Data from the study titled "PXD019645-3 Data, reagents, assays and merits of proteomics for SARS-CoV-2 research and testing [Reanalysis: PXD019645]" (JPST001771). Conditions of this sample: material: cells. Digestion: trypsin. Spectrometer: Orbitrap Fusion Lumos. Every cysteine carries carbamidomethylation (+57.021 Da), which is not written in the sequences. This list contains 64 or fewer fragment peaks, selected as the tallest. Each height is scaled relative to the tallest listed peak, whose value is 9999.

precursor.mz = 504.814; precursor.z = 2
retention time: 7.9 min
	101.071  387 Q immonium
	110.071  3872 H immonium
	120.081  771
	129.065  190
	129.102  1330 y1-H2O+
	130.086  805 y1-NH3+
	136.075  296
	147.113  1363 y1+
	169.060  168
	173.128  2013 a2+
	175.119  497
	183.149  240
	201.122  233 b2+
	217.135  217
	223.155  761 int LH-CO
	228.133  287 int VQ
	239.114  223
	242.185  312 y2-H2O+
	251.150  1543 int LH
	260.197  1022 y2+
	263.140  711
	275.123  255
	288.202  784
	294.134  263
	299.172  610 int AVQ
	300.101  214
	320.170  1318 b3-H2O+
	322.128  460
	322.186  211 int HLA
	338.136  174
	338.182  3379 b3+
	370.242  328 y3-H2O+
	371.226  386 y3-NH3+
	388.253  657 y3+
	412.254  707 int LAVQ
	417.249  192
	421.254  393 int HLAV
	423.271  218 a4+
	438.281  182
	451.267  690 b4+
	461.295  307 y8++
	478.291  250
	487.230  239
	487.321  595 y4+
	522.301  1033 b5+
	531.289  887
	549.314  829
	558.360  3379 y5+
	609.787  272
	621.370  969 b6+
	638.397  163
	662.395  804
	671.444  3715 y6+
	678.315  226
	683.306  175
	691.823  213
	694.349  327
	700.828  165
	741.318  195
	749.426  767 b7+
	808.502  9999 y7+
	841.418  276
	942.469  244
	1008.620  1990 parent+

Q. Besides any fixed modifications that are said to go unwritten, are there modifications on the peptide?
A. Negative.

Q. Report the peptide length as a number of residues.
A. Residue count: 9.

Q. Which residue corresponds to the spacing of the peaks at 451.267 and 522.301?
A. Gap 71.034: alanine (A), residue mass 71.037.

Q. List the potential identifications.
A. SLHLAVQLK
Confidence in the match: very high

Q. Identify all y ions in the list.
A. y1, y2, y3, y4, y5, y6, y7 and y8.

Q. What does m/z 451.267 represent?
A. Ion b4+ is the peak at m/z 451.267: the first 4 residues (SLHL), charge 1+.

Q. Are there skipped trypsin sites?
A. No.

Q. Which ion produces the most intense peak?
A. Peak at m/z 808.502, assigned y7+: the last 7 residues (HLAVQLK), charge 1+.